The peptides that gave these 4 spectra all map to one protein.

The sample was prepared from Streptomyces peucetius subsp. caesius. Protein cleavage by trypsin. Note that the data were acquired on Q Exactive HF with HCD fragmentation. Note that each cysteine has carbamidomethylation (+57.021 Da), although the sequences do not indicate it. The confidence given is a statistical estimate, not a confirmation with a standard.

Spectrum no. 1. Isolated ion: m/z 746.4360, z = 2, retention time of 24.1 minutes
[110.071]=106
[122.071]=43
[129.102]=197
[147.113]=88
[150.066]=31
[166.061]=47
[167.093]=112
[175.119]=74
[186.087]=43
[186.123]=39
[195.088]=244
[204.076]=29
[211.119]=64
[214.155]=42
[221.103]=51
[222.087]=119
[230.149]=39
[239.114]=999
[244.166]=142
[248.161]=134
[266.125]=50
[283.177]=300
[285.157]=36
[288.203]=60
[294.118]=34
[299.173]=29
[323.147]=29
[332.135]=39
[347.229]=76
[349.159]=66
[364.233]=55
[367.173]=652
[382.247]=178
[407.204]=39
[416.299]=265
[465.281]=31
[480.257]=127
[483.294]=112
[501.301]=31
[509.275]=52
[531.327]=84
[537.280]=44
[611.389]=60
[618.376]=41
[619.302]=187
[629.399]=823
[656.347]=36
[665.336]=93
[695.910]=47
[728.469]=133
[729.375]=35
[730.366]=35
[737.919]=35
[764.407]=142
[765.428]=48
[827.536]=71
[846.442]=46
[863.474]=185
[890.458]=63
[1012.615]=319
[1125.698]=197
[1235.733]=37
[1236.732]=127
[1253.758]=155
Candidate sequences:
- THQIGQVVPGKVTK (prob. 99%)
Fragment assignments: 239.11 is b2; 629.40 is y6; 367.17 is b3; 1012.62 is y10; 283.18 is PGK internal; 129.10 is y1-H2O; 1125.70 is y11; 863.47 is b8; 382.25 is VPGK internal; 1253.76 is y12; 764.41 is b7; 248.16 is y2; 728.47 is y7; 1236.73 is y12-NH3; 480.26 is b4; 483.29 is PGKVT internal; 110.07 is immonium H; 665.34 is b6; 147.11 is y1; 347.23 is y3; 827.54 is y8; 349.16 is b3-H2O; 211.12 is a2; 611.39 is y6-H2O; 509.28 is b10(2+); 221.10 is b2-H2O; 266.13 is HQ internal; 695.91 is y13(2+); 846.44 is b8-NH3; 537.28 is b5; 186.09 is GQ internal; 618.38 is y12-H2O(2+); 230.15 is y2-H2O; 186.12 is GK internal; 285.16 is GQV internal; 737.92 is precursor-NH3(2+); 299.17 is QIG internal

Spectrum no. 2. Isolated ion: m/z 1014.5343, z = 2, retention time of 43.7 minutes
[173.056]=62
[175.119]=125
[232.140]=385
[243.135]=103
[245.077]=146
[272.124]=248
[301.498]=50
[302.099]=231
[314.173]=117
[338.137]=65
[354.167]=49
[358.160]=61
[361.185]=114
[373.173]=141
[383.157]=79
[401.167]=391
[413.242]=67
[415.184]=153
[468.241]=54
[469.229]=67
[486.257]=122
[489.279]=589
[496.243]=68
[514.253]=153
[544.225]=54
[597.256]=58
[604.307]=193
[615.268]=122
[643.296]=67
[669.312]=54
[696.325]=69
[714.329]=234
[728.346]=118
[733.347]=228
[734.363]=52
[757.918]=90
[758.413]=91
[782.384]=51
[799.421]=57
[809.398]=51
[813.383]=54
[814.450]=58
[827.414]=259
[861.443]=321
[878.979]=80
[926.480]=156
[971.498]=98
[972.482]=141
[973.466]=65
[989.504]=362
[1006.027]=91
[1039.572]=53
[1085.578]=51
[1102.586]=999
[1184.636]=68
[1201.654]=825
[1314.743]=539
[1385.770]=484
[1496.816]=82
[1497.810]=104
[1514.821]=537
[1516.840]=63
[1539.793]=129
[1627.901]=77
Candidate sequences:
- VGDEIEALVLQKEDKEGR (prob. 99%)
Fragment assignments: 1102.59 is y9; 1201.65 is y10; 489.28 is y4; 1314.74 is y11; 1514.82 is y13; 1385.77 is y12; 401.17 is b4; 232.14 is y2; 989.50 is y8; 861.44 is y7; 827.41 is b8; 272.12 is b3; 714.33 is b7; 302.10 is GDE internal; 733.35 is y6; 604.31 is y5; 926.48 is b9; 514.25 is b5; 415.18 is GDEI internal; 245.08 is DE internal; 373.17 is a4; 972.48 is y8-NH3; 1539.79 is b14; 175.12 is y1; 486.26 is a5; 314.17 is IEA internal; 361.19 is y3; 1497.81 is y13-NH3; 243.14 is EI internal; 971.50 is y8-H2O; 758.41 is y13(2+) iso1; 1006.03 is precursor-NH3(2+); 757.92 is y13(2+); 1496.82 is y13-H2O; 878.98 is y15(2+); 383.16 is b4-H2O; 1627.90 is y14; 696.33 is b7-H2O; 1184.64 is y10-NH3; 496.24 is b5-H2O; 643.30 is b6; 413.24 is EALV internal; 173.06 is GD internal; 358.16 is DEI internal; 814.45 is y14(2+); 799.42 is a8; 1039.57 is b10; 809.40 is b8-H2O

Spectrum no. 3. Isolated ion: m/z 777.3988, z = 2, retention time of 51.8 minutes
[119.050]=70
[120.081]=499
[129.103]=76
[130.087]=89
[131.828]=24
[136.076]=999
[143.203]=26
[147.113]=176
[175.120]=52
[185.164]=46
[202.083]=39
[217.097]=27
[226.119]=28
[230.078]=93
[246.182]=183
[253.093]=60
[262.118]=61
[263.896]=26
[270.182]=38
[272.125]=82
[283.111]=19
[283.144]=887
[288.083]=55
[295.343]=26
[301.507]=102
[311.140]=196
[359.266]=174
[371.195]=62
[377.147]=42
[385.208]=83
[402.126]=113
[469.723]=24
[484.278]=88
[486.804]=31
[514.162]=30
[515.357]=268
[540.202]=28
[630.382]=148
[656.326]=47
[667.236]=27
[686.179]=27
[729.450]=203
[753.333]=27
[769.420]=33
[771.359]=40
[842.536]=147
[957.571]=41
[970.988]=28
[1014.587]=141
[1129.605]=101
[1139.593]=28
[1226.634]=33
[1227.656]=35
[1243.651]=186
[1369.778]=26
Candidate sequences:
- YFNDGDIVDGVIVK (prob. 99%)
Fragment assignments: 136.08 is immonium Y; 283.14 is a2; 120.08 is immonium F; 515.36 is y5; 729.45 is y7; 311.14 is b2; 1243.65 is y12; 246.18 is y2; 147.11 is y1; 359.27 is y3; 630.38 is y6; 842.54 is y8; 1014.59 is y10; 402.13 is NDGD internal; 1129.61 is y11; 230.08 is ND internal; 130.09 is y1-NH3; 385.21 is GDIV internal; 272.13 is VDG internal; 129.10 is y1-H2O; 371.20 is VDGV internal; 262.12 is FN internal; 288.08 is DGD internal; 377.15 is FND internal; 957.57 is y9; 202.08 is ND-CO internal; 270.18 is GVI internal; 1226.63 is y12-NH3

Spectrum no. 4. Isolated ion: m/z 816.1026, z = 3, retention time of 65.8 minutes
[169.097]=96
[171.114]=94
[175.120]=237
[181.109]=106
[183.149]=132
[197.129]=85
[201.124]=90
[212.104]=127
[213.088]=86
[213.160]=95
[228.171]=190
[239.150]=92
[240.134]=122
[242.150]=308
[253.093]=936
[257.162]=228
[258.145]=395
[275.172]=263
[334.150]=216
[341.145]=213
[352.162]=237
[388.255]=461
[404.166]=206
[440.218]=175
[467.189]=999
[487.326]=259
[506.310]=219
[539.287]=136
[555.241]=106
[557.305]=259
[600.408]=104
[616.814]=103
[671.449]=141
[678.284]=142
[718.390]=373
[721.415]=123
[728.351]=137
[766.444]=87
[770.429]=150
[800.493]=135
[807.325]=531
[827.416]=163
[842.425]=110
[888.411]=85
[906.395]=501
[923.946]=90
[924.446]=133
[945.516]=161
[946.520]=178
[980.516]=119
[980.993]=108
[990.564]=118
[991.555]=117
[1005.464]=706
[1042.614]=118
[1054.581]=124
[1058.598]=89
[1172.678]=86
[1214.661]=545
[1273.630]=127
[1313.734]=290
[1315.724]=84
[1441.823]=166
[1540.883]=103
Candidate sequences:
- HDVDPNEVVKVGDEIEALVLQK (prob. 99%)
Fragment assignments: 467.19 is b4; 253.09 is b2; 1005.46 is b9; 1214.66 is y11; 807.33 is b7; 906.40 is b8; 388.26 is y3; 258.15 is y2-NH3; 242.15 is LQ internal; 1313.73 is y12; 275.17 is y2; 487.33 is y4; 352.16 is b3; 257.16 is y2-H2O; 334.15 is b3-H2O; 341.15 is PNE internal; 404.17 is b7(2+); 228.17 is VK internal; 1441.82 is y13; 678.28 is b6; 671.45 is y6; 539.29 is PNEVV internal; 800.49 is y7; 924.45 is b17(2+) iso1; 212.10 is PN internal; 721.42 is y13(2+); 1042.61 is y9; 990.56 is y18(2+); 600.41 is y5; 616.81 is b11(2+); 1540.88 is y14; 213.16 is LV internal; 923.95 is b17(2+); 213.09 is DP internal

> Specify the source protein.
30S ribosomal protein S1 (rpsA, A0ABY6I3I2).

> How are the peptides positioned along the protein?
YFNDGDIVDGVIVK (35-48), HDVDPNEVVKVGDEIEALVLQK (75-96), VGDEIEALVLQKEDKEGR (85-102), THQIGQVVPGKVTK (293-306).

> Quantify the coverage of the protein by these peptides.
That is 56 of 500 residues, so 11%.